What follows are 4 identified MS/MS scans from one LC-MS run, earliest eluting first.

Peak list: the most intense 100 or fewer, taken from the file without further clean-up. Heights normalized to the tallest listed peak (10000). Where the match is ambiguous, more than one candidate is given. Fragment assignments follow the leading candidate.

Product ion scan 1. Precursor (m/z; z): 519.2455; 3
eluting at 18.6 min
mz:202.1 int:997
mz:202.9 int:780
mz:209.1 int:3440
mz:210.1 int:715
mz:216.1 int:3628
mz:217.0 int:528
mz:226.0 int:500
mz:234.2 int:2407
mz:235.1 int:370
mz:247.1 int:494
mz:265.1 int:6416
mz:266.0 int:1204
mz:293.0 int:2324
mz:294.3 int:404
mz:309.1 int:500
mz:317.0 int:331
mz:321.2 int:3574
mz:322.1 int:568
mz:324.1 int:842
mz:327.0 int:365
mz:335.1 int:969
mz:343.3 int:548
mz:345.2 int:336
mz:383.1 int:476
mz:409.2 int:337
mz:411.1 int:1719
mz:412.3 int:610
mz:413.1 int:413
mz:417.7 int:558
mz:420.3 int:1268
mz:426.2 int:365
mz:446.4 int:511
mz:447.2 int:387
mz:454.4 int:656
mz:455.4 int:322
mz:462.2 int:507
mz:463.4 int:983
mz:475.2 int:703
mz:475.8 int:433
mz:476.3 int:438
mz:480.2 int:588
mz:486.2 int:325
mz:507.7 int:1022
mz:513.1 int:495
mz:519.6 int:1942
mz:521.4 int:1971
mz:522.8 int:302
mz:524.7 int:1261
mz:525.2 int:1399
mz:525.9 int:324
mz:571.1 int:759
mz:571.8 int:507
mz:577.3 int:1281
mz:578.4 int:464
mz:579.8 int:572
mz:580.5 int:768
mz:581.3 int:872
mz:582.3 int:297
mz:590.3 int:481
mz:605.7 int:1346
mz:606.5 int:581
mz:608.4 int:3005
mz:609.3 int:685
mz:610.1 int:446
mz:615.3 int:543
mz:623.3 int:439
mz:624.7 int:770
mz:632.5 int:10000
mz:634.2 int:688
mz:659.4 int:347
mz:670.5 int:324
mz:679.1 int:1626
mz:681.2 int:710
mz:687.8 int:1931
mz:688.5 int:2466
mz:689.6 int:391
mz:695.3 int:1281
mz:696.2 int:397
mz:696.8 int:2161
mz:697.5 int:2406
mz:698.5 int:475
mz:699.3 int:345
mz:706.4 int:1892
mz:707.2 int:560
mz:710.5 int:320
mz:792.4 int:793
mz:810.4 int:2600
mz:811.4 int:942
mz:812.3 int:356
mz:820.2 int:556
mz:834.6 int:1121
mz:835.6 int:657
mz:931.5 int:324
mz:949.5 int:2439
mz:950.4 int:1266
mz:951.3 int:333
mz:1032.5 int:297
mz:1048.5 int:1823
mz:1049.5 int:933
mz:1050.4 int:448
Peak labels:
- 234.2: y2
- 335.1: y3
- 577.3: y5
- 706.4: y6
- 834.6: y7
- 949.5: y8
- 1048.5: y9
- 525.2: y9 2+
- 632.5: y11 2+
- 293.0: b2
- 687.8: y12-H2O 2+
- 590.3: b5-NH3
- 265.1: a2
- 578.4: y5 isotope
- 707.2: y6 isotope
- 835.6: y7 isotope
- 950.4: y8 isotope
- 1049.5: y9 isotope
Suggested sequence: YESQVDKENQTSK
ID confidence: very high
Chemical formula: C64H102N18O27
Backbone bonds with an ion: 8 of 12

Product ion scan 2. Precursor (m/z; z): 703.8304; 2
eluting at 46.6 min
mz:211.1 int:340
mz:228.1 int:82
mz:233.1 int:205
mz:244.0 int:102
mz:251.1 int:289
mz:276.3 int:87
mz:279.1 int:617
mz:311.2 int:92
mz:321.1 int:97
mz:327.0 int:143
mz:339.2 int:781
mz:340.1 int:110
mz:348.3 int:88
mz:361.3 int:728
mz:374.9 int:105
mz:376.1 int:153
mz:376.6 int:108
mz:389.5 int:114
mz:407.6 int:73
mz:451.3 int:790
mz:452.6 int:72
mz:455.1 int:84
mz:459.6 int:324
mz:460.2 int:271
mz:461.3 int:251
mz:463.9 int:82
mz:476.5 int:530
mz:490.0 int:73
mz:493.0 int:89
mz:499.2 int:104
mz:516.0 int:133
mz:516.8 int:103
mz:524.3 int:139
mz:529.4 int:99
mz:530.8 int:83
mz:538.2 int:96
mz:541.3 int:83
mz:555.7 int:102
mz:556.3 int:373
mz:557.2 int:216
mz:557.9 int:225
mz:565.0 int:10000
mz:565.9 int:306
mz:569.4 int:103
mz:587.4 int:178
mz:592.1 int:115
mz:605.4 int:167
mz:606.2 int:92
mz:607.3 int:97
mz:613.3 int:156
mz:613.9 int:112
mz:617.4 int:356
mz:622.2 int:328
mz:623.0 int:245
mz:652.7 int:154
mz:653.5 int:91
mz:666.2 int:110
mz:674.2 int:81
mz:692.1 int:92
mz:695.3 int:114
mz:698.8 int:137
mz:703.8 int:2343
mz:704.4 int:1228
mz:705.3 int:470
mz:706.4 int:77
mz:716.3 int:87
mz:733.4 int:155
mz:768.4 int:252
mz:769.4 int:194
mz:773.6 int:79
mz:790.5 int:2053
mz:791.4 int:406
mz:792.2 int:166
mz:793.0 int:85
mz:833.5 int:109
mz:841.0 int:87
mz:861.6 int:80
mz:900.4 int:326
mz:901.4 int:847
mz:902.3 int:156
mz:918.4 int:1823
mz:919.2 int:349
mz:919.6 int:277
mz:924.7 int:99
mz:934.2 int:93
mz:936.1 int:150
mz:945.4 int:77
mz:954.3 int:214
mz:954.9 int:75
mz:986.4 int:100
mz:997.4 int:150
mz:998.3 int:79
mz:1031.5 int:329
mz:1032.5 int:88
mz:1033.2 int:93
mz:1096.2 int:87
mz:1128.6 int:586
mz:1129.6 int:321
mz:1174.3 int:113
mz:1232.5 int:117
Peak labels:
- 361.3: y3
- 790.5: y7
- 918.4: y8
- 1031.5: y9
- 1128.6: y10
- 565.0: y10 2+
- 279.1: b2
- 617.4: b5
- 900.4: y8-H2O
- 901.4: y8-NH3
- 251.1: a2
- 791.4: y7 isotope
- 902.3: y8-NH3 isotope
- 919.2: y8 isotope
- 1032.5: y9 isotope
- 1129.6: y10 isotope
Suggested sequence: YDPLQGKEDADR
ID confidence: very high
Chemical formula: C59H91N17O23
Backbone bonds with an ion: 5 of 11

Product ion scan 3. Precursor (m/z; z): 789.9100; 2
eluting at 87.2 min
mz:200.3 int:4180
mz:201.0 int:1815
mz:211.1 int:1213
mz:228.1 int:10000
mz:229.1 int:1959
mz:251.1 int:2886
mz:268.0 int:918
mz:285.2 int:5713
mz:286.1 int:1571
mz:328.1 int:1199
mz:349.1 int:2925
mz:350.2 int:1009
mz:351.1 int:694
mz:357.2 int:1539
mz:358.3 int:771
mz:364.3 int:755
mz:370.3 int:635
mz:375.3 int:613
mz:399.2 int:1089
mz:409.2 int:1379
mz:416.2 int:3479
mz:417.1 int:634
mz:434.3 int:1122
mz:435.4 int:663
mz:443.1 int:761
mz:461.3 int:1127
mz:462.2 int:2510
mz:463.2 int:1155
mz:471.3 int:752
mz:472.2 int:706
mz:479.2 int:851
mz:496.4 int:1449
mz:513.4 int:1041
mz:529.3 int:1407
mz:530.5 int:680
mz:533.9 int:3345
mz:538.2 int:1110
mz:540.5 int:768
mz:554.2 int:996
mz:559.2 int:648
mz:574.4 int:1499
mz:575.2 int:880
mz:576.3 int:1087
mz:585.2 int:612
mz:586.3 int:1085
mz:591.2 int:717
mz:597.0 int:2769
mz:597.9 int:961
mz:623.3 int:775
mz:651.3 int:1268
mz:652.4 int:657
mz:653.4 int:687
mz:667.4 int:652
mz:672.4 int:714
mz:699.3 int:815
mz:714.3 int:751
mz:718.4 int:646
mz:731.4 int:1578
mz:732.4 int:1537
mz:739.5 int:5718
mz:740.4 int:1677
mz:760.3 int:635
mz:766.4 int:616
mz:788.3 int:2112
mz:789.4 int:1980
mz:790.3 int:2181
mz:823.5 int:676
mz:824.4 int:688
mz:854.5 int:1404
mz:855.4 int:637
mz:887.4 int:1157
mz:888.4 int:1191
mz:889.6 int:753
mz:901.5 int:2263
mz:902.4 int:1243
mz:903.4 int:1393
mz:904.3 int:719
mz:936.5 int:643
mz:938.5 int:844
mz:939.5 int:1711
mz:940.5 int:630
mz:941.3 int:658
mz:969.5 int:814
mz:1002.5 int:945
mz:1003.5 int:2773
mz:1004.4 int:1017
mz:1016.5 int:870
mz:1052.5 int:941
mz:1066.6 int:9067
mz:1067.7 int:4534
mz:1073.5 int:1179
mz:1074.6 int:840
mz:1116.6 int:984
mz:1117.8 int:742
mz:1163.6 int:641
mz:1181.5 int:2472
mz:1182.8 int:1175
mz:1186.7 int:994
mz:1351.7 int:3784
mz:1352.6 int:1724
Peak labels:
- 416.2: y3
- 529.3: y4
- 739.5: y6
- 854.5: y7
- 969.5: y8
- 1066.6: y9
- 533.9: y9 2+
- 1181.5: y10
- 1351.7: y12
- 228.1: b2
- 285.2: b3
- 513.4: b5
- 667.4: y12-H2O 2+
- 211.1: b2-NH3
- 268.0: b3-NH3
- 823.5: b8-NH3
- 370.3: a4
- 200.3: a2 or y3-NH3 2+
- 417.1: y3 isotope
- 740.4: y6 isotope
- 855.4: y7 isotope
- 1067.7: y9 isotope
- 1352.6: y12 isotope
Suggested sequence: NIGLDPDDPILHLF
ID confidence: very high
Chemical formula: C73H111N17O22
Backbone bonds with an ion: 9 of 13

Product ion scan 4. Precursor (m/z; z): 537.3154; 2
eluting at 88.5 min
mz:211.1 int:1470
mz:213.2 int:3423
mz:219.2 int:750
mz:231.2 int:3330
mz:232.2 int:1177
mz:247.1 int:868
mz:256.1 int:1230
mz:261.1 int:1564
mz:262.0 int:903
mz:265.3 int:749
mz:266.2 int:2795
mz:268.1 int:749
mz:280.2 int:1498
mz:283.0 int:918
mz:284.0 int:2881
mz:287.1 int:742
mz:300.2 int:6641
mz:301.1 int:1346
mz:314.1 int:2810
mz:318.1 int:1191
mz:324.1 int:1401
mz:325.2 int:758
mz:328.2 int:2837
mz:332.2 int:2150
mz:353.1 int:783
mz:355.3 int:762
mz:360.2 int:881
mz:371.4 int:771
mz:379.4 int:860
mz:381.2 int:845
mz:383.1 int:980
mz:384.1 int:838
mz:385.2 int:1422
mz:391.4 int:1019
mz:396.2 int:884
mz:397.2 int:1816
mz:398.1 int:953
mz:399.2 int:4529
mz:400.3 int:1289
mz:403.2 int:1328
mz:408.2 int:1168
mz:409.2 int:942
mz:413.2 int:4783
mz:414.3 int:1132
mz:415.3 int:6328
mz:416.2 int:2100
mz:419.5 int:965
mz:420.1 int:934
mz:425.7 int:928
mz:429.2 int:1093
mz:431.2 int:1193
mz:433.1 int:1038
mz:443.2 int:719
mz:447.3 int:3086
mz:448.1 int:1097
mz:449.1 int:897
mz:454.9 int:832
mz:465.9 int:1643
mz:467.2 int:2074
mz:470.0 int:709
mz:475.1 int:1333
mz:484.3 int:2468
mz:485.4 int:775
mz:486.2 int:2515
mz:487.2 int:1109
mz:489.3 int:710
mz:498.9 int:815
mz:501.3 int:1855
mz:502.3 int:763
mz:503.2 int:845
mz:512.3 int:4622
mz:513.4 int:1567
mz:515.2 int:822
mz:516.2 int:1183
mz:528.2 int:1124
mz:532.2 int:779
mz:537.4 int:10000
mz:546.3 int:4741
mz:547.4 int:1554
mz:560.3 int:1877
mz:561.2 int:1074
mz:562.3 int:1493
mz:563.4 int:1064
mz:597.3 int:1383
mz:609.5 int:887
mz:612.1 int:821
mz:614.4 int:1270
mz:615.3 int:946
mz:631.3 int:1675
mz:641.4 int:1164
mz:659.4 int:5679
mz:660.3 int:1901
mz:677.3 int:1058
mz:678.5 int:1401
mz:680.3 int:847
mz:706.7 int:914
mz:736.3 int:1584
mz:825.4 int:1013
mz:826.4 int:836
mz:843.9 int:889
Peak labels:
- 231.2: y2
- 318.1: y3
- 415.3: y4
- 562.3: y5
- 213.2: b2
- 328.2: b3
- 399.2: b4
- 512.3: b5
- 659.4: b6
- 397.2: y4-H2O
- 381.2: b4-H2O
- 825.4: b8-H2O
- 300.2: a3
- 400.3: b4 isotope
- 416.2: y4 isotope
- 513.4: b5 isotope
- 660.3: b6 isotope
Suggested sequence: VLDALFPSVL
ID confidence: very high
Chemical formula: C52H84N10O14
Backbone bonds with an ion: 7 of 9

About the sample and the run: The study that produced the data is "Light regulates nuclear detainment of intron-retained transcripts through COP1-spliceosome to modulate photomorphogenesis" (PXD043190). The sample under study is from Arabidopsis thaliana. Conditions of this sample: genotype: DCS6 overexpression (YFP tag); treatment: immunoprecipitation bait DCS6 (YFP tag). Proteolytic enzyme: trypsin. The peptide ions were fragmented by HCD; the mass spectrometer was Orbitrap Fusion. MS2 resolution: low (0.5 m/z tolerance).